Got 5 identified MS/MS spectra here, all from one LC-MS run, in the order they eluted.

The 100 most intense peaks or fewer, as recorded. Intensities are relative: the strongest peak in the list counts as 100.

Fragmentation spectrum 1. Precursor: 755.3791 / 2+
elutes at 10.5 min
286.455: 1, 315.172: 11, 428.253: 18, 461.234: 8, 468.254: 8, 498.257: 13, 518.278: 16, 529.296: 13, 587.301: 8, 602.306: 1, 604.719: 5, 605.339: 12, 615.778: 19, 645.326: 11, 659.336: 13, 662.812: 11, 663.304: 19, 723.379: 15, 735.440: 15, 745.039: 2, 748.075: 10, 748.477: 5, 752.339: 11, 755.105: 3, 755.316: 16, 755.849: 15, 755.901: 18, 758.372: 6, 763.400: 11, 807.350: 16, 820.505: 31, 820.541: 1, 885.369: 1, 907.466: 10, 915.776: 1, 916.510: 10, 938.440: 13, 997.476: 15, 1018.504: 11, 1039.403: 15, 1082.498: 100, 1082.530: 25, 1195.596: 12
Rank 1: SNLISGSVM[+15.9949]SIEEK, probability 90%
Intensity explained: 42%
Annotated peaks:
y10: 1082.50
b4: 428.25
y4: 518.28
parent-CH4SO++: 723.38
b7: 659.34
y8: 938.44
b5-NH3: 498.26
y11: 1195.60
y10-CH4SO: 1018.50
b3: 315.17
y6: 752.34
y5-H2O: 587.30

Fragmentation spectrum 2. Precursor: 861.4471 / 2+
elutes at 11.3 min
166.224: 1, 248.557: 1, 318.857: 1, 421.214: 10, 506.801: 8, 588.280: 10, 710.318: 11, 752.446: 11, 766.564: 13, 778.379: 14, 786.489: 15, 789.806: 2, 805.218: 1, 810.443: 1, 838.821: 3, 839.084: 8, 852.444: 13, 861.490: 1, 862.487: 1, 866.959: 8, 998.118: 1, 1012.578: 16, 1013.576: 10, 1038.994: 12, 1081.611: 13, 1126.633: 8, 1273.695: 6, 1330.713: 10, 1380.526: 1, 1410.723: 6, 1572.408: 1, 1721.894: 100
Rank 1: EVYGFNPEGEALLRK, probability 90%
Intensity explained: 62%
Annotated peaks:
parent: 1721.89
y9: 1012.58
y7: 786.49
parent-H2O++: 852.44
b6: 710.32
y9 M+1: 1013.58
y12: 1330.71
y9++: 506.80
y10: 1126.63
y11: 1273.70

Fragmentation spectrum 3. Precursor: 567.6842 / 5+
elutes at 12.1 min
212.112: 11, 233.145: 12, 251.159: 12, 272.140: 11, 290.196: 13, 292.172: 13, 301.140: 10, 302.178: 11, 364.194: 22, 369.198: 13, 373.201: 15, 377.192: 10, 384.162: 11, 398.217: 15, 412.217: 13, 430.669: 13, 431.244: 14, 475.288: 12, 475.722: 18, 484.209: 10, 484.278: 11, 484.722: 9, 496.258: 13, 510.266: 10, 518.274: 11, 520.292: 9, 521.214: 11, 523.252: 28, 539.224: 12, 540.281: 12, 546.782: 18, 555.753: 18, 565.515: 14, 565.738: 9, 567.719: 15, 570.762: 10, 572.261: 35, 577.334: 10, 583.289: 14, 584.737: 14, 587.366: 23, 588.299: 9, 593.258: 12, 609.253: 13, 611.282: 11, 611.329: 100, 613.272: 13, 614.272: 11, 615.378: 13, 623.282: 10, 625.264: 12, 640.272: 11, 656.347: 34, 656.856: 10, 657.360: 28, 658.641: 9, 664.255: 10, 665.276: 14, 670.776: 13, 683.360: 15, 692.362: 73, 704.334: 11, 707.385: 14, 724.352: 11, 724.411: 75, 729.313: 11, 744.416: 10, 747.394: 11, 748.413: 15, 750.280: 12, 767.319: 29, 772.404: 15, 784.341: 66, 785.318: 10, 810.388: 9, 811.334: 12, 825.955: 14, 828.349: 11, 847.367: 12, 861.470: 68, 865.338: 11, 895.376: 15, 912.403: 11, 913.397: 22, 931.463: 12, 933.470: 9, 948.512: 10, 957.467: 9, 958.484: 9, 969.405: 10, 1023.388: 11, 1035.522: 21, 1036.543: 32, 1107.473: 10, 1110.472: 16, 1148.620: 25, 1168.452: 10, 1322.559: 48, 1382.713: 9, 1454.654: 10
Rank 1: NWRDPDQTDGPGLAYLSSHIAHVER, probability 99%
Intensity explained: 42%
Annotated peaks:
y5: 611.33
y6: 724.41
y7: 861.47
b6: 784.34
b12-NH3: 1322.56
b4: 572.26
y11++: 656.35
b6-NH3: 767.32
y10: 1148.62
y9: 1035.52
b9-H2O: 1110.47
y12-NH3++: 683.36
y13++: 748.41
b7-NH3: 895.38
y6-NH3: 707.39
y7++: 431.24
b10-NH3++: 584.74
y8-NH3: 931.46
y4: 540.28
b10++: 593.26
b6-NH3++: 384.16
y9++: 518.27
b19+++: 704.33
b7: 912.40
y8: 948.51
b10-NH3: 1168.45
y12: 1382.71

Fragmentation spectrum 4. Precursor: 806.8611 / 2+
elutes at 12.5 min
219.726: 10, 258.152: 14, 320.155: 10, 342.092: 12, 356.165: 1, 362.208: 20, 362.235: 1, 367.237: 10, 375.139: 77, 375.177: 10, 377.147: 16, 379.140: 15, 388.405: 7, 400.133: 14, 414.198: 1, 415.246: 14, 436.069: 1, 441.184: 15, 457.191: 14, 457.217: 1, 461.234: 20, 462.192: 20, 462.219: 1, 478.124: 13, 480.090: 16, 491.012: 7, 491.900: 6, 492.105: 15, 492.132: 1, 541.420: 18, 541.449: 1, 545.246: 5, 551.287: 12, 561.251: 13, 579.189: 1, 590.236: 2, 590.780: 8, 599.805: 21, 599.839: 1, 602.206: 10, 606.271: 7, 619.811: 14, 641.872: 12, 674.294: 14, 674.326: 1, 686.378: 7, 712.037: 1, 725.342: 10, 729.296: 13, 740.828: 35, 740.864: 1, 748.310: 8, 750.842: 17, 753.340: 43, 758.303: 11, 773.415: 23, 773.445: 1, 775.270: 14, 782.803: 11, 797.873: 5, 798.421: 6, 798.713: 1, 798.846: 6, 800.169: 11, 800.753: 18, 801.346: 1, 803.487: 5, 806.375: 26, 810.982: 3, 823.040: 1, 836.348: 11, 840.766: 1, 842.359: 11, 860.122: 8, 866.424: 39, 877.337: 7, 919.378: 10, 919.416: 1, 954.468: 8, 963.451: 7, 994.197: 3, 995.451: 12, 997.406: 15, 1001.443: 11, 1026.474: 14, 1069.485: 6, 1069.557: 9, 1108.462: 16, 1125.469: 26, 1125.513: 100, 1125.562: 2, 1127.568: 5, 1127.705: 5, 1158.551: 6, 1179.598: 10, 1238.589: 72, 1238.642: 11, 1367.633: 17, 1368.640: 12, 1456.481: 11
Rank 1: NMEIGDSLFDEAGSK, probability 99%
Intensity explained: 39%; Organism: Plasmodium berghei
Annotated peaks:
y11: 1125.51
b3: 375.14
y12: 1238.59
y7: 753.34
y8: 866.42
y14-H2O++: 740.83
y4: 362.21
y13: 1367.63
y11-NH3: 1108.46
y12++: 619.81
b7-H2O: 729.30
y13 M+1: 1368.64
b8-H2O: 842.36
y6: 606.27
b5: 545.25
parent-H2O++: 797.87

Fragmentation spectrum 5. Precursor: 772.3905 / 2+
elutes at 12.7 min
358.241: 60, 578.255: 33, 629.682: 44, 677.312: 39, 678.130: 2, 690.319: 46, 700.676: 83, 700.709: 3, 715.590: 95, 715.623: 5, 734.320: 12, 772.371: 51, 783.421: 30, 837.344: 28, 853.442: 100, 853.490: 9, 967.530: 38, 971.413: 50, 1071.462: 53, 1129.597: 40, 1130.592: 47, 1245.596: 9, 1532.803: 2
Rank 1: GIEDYINEFSTKK, probability 90%
Intensity explained: 37%
Annotated peaks:
y7: 853.44
y3-H2O: 358.24
y9 M+1: 1130.59
b12-H2O++: 690.32
y9: 1129.60
b5: 578.26

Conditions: Protease used: trypsin.